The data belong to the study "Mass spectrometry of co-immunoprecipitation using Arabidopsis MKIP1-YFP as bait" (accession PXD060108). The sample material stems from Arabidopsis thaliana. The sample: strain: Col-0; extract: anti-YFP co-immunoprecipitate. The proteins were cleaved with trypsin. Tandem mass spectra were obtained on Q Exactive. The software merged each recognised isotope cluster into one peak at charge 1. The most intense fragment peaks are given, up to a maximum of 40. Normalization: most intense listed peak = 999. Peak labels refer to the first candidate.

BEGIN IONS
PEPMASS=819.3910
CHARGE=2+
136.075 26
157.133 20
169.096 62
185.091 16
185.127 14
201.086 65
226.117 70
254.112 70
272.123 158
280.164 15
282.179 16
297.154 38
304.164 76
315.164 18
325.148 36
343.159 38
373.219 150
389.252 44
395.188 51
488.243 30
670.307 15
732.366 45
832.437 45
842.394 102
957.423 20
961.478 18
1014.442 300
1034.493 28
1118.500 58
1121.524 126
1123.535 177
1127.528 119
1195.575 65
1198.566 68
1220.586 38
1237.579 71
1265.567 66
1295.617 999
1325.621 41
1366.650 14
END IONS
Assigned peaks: no assignments
Matches: no confident match
Neutral mass: 1636.767 Da